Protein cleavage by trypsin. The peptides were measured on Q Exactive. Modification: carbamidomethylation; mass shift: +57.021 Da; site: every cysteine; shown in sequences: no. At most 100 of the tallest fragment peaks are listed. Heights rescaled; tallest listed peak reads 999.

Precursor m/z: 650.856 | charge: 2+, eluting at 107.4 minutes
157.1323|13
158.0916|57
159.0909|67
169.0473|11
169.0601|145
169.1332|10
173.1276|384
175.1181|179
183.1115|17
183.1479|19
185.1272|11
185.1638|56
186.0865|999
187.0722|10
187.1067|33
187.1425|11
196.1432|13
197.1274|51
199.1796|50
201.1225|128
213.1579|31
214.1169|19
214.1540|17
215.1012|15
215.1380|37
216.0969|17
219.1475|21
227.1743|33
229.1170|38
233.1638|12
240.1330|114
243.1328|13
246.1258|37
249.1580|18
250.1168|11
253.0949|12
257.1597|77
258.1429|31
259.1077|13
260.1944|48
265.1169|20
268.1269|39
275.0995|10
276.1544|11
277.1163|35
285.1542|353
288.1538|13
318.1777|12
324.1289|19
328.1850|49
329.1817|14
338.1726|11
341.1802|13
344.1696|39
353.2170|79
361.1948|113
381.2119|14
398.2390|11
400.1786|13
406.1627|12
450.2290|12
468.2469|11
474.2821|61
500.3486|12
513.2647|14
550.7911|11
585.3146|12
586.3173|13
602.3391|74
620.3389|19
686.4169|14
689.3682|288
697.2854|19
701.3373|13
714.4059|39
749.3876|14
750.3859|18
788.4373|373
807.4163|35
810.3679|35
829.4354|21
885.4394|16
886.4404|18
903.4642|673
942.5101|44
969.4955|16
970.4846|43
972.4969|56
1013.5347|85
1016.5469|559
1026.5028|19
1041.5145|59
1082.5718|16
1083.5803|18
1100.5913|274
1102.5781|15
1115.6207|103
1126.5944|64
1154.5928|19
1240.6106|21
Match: ANVLDVSQLWR
Probability: 99%
Runners-up: nothing close
Theoretical neutral mass: 1299.6935 Da
Matched intensity: 68%
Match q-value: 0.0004
Measured neutral mass: 1299.697 Da
Order taken from the database: A1-N2
Peak labels:
b2: 186.09
y7: 903.46
y8: 1016.55
y6: 788.44
b3: 285.15
y5: 689.37
y1: 175.12
b2-NH3: 169.06
internal LD-CO: 201.12
y2: 361.19
y9: 1115.62
a3: 257.16
y4: 602.34
W immonium: 159.09
b10: 1126.59
y3: 474.28
a2: 158.09
internal VL-CO: 185.16
internal VLD: 328.19
y2-NH3: 344.17
b3-NH3: 268.13
internal LD: 229.12
internal VS: 187.11
internal VL: 213.16
internal NV: 214.12
y7-NH3: 886.44
internal SQ: 216.10
internal DV: 215.10
b5: 513.26
internal SQL: 329.18
b4-NH3: 381.21
y4-NH3: 585.31
b4: 398.24